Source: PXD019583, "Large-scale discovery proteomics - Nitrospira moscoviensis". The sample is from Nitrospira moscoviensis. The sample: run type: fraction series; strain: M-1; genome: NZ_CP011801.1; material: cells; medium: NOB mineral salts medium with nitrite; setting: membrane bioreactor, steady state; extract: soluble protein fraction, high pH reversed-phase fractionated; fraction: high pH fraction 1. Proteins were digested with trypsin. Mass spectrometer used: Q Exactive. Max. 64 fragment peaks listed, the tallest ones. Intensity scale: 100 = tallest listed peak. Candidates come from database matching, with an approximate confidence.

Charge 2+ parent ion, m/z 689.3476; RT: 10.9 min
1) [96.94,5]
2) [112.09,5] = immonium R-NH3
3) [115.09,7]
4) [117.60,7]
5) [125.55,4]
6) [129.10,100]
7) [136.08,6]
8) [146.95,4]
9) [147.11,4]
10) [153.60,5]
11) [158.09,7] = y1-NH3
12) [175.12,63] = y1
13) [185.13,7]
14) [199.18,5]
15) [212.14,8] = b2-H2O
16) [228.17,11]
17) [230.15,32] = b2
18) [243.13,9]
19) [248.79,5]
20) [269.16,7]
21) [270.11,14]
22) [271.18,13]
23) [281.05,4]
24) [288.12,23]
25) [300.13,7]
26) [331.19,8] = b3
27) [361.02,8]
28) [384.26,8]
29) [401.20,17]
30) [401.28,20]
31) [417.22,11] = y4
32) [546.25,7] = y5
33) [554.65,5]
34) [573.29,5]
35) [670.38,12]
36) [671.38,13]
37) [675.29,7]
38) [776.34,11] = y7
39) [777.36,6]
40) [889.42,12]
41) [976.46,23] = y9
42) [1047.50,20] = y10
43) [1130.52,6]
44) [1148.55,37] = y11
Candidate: TKTASLTEEGNAR, probability 0.99
Chemical formula: C55H96N18O23
Calculated monoisotopic mass: 1376.6896 Da
Precursor error: -6.5 ppm
Cleavages seen: 7 of 12
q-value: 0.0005
Taxon: Nitrospira moscoviensis
Neutral mass: 1376.681 Da
Stretches of unproven order: T1-K2, S5-L6, T7-E8, G10-A12